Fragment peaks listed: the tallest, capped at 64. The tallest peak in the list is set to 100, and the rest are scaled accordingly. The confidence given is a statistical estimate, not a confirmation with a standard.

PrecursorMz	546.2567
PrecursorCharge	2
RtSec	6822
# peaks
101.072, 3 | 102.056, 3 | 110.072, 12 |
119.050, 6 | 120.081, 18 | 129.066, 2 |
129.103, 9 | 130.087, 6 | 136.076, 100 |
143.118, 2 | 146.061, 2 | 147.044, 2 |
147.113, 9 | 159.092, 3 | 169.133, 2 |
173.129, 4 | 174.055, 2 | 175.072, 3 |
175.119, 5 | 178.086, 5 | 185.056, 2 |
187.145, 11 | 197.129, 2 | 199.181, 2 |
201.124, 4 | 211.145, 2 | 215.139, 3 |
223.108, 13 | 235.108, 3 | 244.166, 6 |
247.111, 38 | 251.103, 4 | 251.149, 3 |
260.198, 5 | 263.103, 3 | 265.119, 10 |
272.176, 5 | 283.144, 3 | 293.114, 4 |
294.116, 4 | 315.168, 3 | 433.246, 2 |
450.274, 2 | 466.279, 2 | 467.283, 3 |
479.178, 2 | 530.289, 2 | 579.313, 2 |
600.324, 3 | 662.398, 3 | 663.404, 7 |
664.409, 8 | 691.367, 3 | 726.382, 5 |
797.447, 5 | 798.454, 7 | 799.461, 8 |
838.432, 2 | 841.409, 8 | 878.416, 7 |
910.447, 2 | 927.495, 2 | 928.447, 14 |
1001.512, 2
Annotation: y1 +K (147.113), y2 +L (260.198), y3 +W(+3.99) (450.274), y4 +E (579.313), y5 +F (726.382), y6 +D (841.409), y7 +S (928.447), b2 +YS (251.103), y1-H2O (129.103), y1-NH3 (130.087), y3-NH3 (433.246), a2 (223.108), internal-DF-CO (235.108), internal-DF (263.103), internal-SDFE (479.178), E immonium (102.056), F immonium (120.081), Y immonium (136.076), W immonium (159.092)
Assignment: YSDFEW(+3.99)LK
Match probability: 90%
Mods: oxidation to kynurenine on W6
Formula: C52H70N10O16
Calculated monoisotopic mass: 1090.4971 Da
Precursor mass error: +1.6 ppm
Explained intensity: 49%
Backbone bonds with an ion: 7 of 7
Observed mass: 1090.499 Da
Order taken from the database: none

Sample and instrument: The sample: organism: Gallus gallus; fraction: high-pH fraction 7. Digestion protease: trypsin. The instrument was Q Exactive, and the fragmentation method was HCD.